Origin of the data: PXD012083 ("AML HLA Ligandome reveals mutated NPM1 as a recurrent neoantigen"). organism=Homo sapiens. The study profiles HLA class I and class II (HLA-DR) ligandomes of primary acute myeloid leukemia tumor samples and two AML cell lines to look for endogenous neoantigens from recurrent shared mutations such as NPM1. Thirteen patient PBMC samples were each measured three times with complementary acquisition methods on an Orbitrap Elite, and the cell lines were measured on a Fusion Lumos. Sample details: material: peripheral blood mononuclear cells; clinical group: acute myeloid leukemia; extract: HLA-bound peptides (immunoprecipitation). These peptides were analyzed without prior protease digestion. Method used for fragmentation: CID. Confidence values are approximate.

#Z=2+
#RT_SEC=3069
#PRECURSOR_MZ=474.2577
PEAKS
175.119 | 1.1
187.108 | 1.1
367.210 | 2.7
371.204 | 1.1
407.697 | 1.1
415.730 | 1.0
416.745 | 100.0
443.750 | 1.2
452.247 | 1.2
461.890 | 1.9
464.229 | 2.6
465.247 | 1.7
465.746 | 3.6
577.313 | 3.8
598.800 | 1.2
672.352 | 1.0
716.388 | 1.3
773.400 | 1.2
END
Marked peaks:
175.119 → y1
187.108 → a2
367.210 → y6++
371.204 → b3
416.745 → y7++
464.229 → y4
465.746 → prec-NH3++
577.313 → y5
672.352 → b6
716.388 → y6-NH3
773.400 → b7
Suggested sequence: DVRIGMTR, probability 99%
Mass error: -1.0 ppm | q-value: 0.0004 | Protein match: Nucleolin (NCL, P19338) | Protein's organism: Homo sapiens